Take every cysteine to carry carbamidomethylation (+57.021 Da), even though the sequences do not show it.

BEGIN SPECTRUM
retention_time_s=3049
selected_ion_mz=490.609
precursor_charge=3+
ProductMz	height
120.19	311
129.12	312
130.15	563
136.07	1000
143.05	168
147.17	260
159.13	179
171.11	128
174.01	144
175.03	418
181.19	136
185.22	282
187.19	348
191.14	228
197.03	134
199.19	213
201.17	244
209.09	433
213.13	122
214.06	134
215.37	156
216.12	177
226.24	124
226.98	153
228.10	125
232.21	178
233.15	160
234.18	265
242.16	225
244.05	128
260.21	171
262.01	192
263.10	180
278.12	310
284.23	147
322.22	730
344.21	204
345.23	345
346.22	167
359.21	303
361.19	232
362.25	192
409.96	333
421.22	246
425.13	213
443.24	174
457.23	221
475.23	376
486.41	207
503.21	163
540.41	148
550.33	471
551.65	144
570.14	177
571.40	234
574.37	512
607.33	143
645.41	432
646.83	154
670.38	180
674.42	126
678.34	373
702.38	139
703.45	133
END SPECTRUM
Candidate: AHLVEQFAVLQSK
Conf.: 0.99
PTMs: none; Formula: C67H108N18O19; Calculated monoisotopic mass: 1468.8038 Da; Explained intensity: 35%; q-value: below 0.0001; Organism: Mycolicibacterium smegmatis; Observed mass: 1468.805 Da
Peak annotations: y1 147.17 | y2 234.18 | y3 362.25 | y4 475.23 | y5 574.37 | y6 645.41 | b2 209.09 | b3 322.22 | b4 421.22 | b5 550.33 | b6 678.34 | y1-H2O 129.12 | y2-H2O 216.12 | y3-H2O 344.21 | b2-H2O 191.14 | imm(F) 120.19

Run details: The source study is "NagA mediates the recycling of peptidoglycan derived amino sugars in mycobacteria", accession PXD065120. The material is from Mycolicibacterium smegmatis. Sample conditions: material: whole cells; medium: Middlebrook 7H9; time: mid-exponential phase (OD600 0.8); genotype: nagA deletion mutant. Peptides were produced with trypsin as the protease. Acquisition instrument: Orbitrap Fusion. Fragment masses are of low resolution, good to about 0.5 m/z.